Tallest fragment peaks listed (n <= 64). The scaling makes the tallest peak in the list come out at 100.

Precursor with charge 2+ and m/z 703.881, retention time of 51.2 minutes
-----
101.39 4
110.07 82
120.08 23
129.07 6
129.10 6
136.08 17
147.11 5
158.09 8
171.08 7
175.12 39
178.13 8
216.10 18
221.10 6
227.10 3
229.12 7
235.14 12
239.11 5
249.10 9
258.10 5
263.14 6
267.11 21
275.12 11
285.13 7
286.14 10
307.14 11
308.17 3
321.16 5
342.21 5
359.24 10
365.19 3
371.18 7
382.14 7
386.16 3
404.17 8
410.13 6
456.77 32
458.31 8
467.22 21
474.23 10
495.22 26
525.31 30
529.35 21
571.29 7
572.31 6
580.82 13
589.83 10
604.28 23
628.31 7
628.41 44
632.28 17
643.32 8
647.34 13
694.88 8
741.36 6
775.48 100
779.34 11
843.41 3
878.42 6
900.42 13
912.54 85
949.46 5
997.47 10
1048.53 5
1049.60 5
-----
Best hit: IDEHHFVAVALR, confident
Calculated mass: 1405.7466 Da
Matched intensity: 76%
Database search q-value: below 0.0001
Residues the ladder does not order: A10-L11
Peak identities: 110.07 -> imm H | 120.08 -> imm F | 158.09 -> y1-NH3+ | 175.12 -> y1+ | 229.12 -> b2+ | 239.11 -> internal EH-CO | 249.10 -> internal EH-H2O | 267.11 -> internal EH | 275.12 -> internal HH | 285.13 -> internal HF | 342.21 -> y3-NH3+ | 359.24 -> y3+ | 382.14 -> internal DEH | 456.77 -> y8++ | 458.31 -> y4+ | 467.22 -> a4+ | 495.22 -> b4+ | 525.31 -> y9++ | 529.35 -> y5+ | 580.82 -> y10-H2O++ | 589.83 -> y10++ | 604.28 -> a5+ | 628.41 -> y6+ | 632.28 -> b5+ | 647.34 -> y11++ | 694.88 -> prec-H2O++ | 775.48 -> y7+ | 779.34 -> b6+ | 878.42 -> b7+ | 912.54 -> y8+ | 949.46 -> b8+ | 1048.53 -> b9+ | 1049.60 -> y9+

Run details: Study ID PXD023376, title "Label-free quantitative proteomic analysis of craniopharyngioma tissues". Sample from Homo sapiens. Frozen tumor tissue digested with trypsin; label-free nanoLC-MS/MS on Ultimate 3000 RSLC with EASY-Spray C18 50 cm column coupled to Q Exactive Plus, data-dependent top-15 HCD acquisition. Conditions of this sample: material: tumor tissue; clinical group: adamantinomatous craniopharyngioma. Proteolysis: trypsin. Mass spectrometer Q Exactive Plus, fragmentation HCD.